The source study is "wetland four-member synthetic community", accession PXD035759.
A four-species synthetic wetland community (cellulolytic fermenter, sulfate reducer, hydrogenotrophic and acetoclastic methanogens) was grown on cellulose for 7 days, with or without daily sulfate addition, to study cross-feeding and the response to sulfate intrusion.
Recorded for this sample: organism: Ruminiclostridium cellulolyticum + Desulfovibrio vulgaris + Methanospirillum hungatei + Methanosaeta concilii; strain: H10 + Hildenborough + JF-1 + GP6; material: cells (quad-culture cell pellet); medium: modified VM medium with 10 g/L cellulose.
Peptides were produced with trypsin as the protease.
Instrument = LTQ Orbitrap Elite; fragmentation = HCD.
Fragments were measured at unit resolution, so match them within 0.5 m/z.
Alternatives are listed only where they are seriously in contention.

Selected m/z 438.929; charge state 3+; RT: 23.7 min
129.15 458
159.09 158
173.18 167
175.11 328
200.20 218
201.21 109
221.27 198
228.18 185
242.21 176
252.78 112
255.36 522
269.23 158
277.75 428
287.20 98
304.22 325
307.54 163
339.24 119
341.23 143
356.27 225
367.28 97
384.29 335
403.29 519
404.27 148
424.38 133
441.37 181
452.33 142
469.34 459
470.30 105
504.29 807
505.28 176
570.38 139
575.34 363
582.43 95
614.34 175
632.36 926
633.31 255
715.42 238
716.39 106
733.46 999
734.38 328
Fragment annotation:
ion	m/z
y(7)	733.46
y(6)	632.36
y(4)	504.29
y(3)	403.29
b(4)	469.34
y(5)	575.34
y(7) M+1	734.38
y(1)	175.11
y(2)	304.22
y(6) M+1	633.31
y(7)-18	715.42
b(3)	356.27
a(4)	441.37
y(4) M+1	505.28
b(2)	242.21
y(6)-18	614.34
y(3) M+1	404.27
b(4)-17	452.33
b(3)-17	339.24
y(4)^2	252.78
y(7)-18 M+1	716.39
b(4) M+1	470.30
y(2)-17	287.20
y(7)^2	367.28
b(5)	582.43
Peptide: LKNIITGATVER (very high, 99%)
Modified residues: none
Formula: C57H103N17O18
Calculated monoisotopic mass: 1313.7667 Da
Explained intensity: 68%
Bond coverage: 10 of 11
Protein: Elongation factor P (efp, B8I3C7)
Taxon: Ruminiclostridium cellulolyticum
Neutral mass: 1313.765 Da